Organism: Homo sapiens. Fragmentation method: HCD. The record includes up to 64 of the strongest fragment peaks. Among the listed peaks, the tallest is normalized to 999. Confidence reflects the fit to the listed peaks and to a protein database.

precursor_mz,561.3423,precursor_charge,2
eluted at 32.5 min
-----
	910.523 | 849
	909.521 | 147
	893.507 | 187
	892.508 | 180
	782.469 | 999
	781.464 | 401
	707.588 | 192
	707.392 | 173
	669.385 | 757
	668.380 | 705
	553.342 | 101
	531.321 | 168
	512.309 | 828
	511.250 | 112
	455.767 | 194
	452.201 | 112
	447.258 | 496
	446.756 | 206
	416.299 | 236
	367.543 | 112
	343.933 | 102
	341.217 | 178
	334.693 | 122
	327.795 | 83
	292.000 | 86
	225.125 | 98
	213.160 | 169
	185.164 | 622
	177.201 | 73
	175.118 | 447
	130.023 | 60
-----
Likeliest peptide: VLQLHDLKR, probability 99%
PTMs: none
Elemental formula: C50H88N16O13
Precursor error: -1.5 ppm
Backbone bonds with an ion: 6 of 8
Protein match: Cell surface glycoprotein MUC18 (MCAM, P43121)
Species: Homo sapiens
Stretches of unproven order: V1-L2, L7-K8
Ions assigned: 175.118 = y1, 416.299 = y3, 531.321 = y4, 668.380 = y5, 334.693 = y5++, 781.464 = y6, 909.521 = y7, 213.160 = b2, 341.217 = b3, 892.508 = y7-NH3, 446.756 = y7-NH3++, 185.164 = a2, 893.507 = y7-NH3 13C